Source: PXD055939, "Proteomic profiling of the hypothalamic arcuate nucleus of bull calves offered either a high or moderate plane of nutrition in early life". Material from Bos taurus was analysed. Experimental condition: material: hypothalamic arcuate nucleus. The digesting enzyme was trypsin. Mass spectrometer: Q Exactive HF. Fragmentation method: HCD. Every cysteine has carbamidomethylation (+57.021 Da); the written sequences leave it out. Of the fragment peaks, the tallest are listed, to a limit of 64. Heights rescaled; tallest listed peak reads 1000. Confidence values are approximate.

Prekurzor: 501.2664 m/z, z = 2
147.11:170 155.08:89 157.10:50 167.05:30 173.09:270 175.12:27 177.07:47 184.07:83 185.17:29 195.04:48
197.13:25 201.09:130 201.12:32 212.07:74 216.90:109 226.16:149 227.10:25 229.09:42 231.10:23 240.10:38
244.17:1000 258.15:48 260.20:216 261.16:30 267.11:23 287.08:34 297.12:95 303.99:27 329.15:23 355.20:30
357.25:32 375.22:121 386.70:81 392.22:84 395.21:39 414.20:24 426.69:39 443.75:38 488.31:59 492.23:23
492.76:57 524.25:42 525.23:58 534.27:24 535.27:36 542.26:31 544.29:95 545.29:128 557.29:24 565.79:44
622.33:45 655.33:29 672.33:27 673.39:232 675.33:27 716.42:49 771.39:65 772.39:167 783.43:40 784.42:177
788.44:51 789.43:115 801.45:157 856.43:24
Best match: AEQGQLDIK (prob. 99%)
Modifications: none
Chemical formula: C42H72N12O16
Calculated mass: 1000.5189 Da
Bonds covered: 6 of 8
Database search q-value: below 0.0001
Taxon: Bos taurus
Residues the ladder does not order: A1-E2, G4-Q5
Fragment annotation: 147.11 y1 | 260.20 y2 | 375.22 y3 | 488.31 y4 | 673.39 y6 | 801.45 y7 | 201.09 b2 | 329.15 b3 | 783.43 y7-H2O | 784.42 y7-NH3 | 392.22 y7-H2O(2+) | 173.09 a2 | 492.76 p-NH3(2+) | 414.20 int(GQLD)